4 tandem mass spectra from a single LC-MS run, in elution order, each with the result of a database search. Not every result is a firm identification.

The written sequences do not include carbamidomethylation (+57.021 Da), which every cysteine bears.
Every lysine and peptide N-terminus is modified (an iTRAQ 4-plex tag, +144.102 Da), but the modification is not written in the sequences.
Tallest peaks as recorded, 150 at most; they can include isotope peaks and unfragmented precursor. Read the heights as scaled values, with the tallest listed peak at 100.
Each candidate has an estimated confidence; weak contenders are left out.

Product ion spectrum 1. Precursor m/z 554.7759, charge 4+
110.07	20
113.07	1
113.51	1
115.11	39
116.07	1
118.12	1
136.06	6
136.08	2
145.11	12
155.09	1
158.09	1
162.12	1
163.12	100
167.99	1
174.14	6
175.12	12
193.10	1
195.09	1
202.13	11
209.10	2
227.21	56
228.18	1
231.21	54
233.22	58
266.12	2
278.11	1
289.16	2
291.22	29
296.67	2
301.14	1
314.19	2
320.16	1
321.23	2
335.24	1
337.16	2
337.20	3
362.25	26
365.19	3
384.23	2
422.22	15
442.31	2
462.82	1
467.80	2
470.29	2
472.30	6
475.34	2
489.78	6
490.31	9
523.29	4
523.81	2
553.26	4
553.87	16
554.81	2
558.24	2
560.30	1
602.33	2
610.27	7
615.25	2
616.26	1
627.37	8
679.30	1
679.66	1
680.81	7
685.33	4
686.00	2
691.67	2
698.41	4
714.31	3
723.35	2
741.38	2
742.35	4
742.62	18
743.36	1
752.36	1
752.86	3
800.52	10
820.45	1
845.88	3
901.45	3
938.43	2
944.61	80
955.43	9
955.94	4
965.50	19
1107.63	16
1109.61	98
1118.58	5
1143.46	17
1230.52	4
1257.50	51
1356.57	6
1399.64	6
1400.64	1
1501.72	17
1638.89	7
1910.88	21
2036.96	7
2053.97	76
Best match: no peptide assigned

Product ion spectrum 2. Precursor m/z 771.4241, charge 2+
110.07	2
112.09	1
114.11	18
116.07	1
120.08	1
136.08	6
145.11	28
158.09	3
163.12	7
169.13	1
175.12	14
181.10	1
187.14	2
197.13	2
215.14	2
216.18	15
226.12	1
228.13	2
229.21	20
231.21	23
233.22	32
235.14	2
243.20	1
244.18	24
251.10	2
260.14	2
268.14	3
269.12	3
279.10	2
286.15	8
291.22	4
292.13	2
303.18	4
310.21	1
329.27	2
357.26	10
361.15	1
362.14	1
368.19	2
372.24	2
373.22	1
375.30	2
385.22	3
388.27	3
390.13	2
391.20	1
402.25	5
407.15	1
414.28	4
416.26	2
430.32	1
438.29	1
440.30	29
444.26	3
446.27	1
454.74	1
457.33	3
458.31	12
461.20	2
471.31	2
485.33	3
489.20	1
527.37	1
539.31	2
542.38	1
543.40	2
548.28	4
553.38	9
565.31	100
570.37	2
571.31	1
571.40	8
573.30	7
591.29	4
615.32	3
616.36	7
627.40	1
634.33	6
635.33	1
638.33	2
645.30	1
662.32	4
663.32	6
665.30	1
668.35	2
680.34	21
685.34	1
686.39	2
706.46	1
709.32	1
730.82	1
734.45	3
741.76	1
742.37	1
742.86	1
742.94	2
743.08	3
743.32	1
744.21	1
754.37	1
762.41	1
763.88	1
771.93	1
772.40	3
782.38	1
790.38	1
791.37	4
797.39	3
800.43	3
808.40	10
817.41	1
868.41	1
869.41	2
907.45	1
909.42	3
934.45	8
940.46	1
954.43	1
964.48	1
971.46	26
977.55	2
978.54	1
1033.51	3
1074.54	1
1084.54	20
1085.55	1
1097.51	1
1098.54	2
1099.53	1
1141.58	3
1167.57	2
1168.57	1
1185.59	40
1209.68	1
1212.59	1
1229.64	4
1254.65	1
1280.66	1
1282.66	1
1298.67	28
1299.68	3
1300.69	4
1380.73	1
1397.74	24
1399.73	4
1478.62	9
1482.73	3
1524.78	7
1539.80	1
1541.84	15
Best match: unidentified

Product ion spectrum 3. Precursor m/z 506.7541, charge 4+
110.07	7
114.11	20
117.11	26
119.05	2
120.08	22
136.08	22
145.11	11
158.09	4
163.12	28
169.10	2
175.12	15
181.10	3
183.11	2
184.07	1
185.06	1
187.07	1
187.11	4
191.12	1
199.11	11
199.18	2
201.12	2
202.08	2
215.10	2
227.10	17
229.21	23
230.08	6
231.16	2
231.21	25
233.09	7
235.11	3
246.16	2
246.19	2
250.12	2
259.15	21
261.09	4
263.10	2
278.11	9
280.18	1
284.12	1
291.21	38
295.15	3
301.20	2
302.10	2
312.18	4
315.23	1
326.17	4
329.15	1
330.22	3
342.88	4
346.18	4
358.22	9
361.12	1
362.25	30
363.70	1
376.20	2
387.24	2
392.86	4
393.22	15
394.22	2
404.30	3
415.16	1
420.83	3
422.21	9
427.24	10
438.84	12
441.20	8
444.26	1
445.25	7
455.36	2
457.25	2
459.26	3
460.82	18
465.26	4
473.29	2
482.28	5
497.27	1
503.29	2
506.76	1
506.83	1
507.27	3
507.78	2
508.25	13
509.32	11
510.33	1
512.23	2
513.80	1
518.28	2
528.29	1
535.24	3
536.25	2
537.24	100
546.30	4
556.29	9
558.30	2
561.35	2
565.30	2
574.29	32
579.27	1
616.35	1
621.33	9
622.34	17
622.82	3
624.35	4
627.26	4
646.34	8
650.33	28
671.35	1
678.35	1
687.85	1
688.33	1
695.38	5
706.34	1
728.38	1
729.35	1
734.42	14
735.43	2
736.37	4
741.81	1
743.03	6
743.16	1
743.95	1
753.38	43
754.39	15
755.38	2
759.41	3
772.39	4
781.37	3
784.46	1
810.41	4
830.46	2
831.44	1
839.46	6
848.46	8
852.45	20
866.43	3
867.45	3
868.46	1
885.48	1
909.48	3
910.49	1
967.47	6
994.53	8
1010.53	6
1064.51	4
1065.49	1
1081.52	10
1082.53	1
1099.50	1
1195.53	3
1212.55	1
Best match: unassigned

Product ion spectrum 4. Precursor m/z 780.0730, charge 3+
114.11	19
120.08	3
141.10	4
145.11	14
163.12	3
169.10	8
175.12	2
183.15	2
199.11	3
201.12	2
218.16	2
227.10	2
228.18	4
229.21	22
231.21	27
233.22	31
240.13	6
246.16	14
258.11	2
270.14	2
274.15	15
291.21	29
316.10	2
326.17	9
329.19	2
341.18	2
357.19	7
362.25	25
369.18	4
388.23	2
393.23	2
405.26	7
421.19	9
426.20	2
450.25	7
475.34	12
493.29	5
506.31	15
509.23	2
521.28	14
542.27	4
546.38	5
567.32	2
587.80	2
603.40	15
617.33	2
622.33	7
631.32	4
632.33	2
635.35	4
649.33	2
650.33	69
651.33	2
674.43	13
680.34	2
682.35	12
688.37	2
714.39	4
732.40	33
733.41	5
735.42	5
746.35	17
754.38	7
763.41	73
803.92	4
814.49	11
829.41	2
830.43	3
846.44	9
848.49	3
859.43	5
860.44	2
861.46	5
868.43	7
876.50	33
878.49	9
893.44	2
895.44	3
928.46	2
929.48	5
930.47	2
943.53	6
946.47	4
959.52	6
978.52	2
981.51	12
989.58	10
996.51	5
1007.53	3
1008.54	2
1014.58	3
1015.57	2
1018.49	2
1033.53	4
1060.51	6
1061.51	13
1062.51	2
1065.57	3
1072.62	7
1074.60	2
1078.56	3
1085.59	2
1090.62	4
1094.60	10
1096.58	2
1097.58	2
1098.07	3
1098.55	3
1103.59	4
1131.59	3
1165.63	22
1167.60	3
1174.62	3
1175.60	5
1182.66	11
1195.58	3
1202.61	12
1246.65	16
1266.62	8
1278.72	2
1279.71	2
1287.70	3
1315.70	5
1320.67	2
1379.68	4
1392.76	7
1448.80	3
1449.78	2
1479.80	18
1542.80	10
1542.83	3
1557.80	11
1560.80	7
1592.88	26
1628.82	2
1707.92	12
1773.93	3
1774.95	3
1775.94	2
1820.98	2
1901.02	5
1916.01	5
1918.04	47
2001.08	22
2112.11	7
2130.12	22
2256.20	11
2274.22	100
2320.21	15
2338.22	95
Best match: no reliable match
Seems to contain ions of: TFGAELILTPAAEGM[+15.9949]AGAIAK [z=3] - y1 291.21, y2 362.25, b2 393.23, b3 450.25, y3 475.34, b4 521.28, y5 603.40, b5 650.33, y6 674.43, b6 763.41, b7 876.50, y8 878.49, b8 989.58, y9 1007.53, y10 1078.56, y12 1246.65

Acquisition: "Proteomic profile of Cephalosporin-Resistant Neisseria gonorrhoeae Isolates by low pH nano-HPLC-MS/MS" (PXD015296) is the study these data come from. Organism(s): Neisseria gonorrhoeae. The study compares the whole-cell proteomes of three extended-spectrum cephalosporin-resistant Neisseria gonorrhoeae clinical isolates with the susceptible reference strain ATCC 49226 to explore resistance mechanisms. All four strains were labelled with iTRAQ 4plex, mixed, and fractionated by high-pH reversed-phase chromatography before low-pH nano-LC-MS/MS. The sample: material: cells; medium: GC agar; time: 20 h growth; extract: whole-cell lysate, tryptic peptides; itraq channels: reference strain ATCC 49226 (114) and three cephalosporin-resistant clinical isolates (115, 116, 117). Proteins were proteolysed with trypsin. Instrument for these spectra: Q Exactive.